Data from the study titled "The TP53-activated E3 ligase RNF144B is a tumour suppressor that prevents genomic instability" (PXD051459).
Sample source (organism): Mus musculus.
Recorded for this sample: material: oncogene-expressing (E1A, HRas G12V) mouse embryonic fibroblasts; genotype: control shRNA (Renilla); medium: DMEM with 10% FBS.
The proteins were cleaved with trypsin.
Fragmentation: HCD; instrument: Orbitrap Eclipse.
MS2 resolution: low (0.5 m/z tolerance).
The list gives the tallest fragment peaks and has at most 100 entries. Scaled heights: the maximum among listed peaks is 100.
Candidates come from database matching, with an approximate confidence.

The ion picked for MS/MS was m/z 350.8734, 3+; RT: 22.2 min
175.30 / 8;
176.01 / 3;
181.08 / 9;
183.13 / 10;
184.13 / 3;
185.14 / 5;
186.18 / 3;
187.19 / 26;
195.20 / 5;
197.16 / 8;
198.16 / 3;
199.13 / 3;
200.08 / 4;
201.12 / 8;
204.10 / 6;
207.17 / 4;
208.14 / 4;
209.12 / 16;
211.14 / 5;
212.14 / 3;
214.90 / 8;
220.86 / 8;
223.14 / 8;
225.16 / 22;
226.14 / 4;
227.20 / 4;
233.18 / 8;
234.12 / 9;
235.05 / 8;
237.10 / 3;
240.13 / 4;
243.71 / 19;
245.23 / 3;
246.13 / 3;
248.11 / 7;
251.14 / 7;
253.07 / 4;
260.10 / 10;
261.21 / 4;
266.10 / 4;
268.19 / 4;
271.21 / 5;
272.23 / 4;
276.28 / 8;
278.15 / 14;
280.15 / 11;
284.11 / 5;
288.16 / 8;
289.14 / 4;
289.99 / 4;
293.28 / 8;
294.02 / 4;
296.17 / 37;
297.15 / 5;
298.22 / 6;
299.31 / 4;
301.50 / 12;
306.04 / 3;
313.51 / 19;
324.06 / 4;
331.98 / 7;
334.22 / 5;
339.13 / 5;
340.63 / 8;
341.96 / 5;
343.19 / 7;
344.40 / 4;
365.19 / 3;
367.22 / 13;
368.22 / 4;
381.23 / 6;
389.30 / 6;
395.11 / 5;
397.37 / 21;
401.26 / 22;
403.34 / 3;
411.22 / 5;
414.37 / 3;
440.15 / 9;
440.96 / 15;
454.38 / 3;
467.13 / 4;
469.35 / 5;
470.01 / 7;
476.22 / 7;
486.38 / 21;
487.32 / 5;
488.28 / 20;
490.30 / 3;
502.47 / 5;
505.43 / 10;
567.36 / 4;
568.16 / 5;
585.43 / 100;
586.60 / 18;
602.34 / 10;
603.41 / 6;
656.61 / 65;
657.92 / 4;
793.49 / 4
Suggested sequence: VASHAPSLLR (99%)
Molecular formula: C46H79N15O13; Monoisotopic mass: 1049.5982 Da; Precursor error: +0.2 ppm; Backbone bonds with an ion: 7 of 9; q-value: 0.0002; Source protein: BH3-interacting domain death agonist (Bid, P70444); Precursor neutral mass: 1049.598 Da; Order taken from the database: V1-A2, L9-R10
Marked peaks:
| m/z | ion |
|---|---|
| 234.12 | b5(2+) |
| 288.16 | y2 |
| 367.22 | a4 |
| 395.11 | b4 |
| 397.37 | y7(2+) |
| 401.26 | y3 |
| 440.96 | y8(2+) |
| 488.28 | y4 |
| 585.43 | y5 |
| 586.60 | y5 13C |
| 656.61 | y6 |
| 793.49 | y7 |